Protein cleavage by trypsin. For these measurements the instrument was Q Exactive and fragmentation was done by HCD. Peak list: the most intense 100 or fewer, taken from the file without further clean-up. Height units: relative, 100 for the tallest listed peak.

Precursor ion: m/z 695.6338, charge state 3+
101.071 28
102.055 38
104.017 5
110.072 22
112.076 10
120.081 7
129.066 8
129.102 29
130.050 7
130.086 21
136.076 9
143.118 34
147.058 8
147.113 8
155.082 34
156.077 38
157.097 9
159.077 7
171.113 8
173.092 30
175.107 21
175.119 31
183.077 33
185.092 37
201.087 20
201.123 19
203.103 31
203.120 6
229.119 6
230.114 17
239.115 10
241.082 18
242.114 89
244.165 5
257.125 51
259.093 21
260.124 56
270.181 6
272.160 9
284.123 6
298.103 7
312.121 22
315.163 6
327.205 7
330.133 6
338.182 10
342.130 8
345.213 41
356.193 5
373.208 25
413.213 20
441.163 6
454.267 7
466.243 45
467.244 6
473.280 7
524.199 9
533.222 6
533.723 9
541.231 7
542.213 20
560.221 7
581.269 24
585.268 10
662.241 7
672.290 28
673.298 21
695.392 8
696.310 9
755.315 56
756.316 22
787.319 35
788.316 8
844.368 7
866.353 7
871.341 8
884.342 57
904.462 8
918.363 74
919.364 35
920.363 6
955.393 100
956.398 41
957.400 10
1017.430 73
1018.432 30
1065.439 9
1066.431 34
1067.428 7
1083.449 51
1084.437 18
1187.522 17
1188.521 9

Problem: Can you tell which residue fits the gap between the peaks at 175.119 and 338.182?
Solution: The gap amounts to 163.063; the matching residue is tyrosine (Y) at residue mass 163.063.

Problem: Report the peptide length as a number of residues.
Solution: Residue count: 17.

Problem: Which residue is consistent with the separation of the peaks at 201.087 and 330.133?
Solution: The peaks are 129.046 apart, matching glutamate (E) with residue mass 129.043.

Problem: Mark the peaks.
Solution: y7 (955.39); y5 (755.32); y8 (1083.45); y3 (466.24); y7 M+1 (956.40); a1 (102.06); y8-NH3 (1066.43); b2-H2O (183.08); y1 (175.12); a2 (173.09); imm(Q) (101.07); y4 (581.27); b3-H2O (312.12); y5 M+1 (756.32); b2 (201.09); b5-H2O (542.21); y7 M+2 (957.40); y2 (338.18); imm(Y) (136.08); y8-NH3^2 (533.72); y8-H2O (1065.44); b8-H2O (871.34); b5 (560.22); y6-H2O (866.35); y8-NH3 M+1 (1067.43); y3 M+1 (467.24); b3 (330.13); y8-H2O^2 (533.22); b4-H2O (441.16)

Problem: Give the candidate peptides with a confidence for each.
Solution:
* EAEETQNSLQAEC[Propionamide]DQYR (strong, 90%)

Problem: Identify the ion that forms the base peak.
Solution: The peak at m/z 955.393 is the ion y7, which here means the last 7 residues (AECDQYR), charge 1+.